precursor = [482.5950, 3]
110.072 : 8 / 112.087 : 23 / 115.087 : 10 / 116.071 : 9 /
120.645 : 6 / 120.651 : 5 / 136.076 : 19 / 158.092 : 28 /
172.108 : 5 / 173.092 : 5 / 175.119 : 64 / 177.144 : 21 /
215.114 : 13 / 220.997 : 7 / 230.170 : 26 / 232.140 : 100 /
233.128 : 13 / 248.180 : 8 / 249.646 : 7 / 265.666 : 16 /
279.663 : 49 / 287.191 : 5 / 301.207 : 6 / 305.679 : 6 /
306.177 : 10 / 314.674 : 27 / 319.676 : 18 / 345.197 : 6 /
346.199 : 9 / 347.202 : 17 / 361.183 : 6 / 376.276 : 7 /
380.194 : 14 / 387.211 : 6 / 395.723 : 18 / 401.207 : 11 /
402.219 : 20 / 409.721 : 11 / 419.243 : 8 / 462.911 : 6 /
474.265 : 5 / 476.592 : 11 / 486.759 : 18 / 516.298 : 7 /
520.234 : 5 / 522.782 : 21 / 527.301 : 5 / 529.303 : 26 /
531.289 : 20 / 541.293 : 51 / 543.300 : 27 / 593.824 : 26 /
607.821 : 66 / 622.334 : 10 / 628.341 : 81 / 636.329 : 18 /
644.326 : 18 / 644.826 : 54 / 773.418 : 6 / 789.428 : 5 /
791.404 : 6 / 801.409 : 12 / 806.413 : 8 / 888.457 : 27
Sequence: (+229.16)-GDRPYPGLEGR
Reliability: 99%
Mods: a TMT 6/10/11-plex tag on the N-terminus; Elemental formula: C60[13C]4H101N18[15N]O19; Precursor error: +0.4 ppm; Observed mass: 1444.763 Da
Fragment assignments: 232.140 y2; 628.341 y6; 607.821 b9++; 175.119 y1; 541.293 b3-NH3; 279.663 b3++; 158.092 y1-NH3; 314.674 y6++; 543.300 b8++; 888.457 y8; 230.170 intact tag; 112.087 Imm-R-NH3; 522.782 y9++; 531.289 y5; 402.219 b2; 136.076 Imm-Y; 636.329 b10++; 319.676 b4-NH3++; 486.759 b7++; 215.114 y2-NH3; 801.409 b5-NH3; 476.592 precursor-H2O+++; 401.207 b5-NH3++; 409.721 b5++; 791.404 y7; 361.183 y3; 287.191 b1; 474.265 y4

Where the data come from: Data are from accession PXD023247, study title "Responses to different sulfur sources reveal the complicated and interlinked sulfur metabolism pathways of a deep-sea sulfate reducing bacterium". The sample derives from Oceanidesulfovibrio marinus. Experimental condition: run type: fraction series; strain: CS1; material: cells. Cleaved with trypsin. Fragment spectra were generated by HCD and measured on Q Exactive Plus.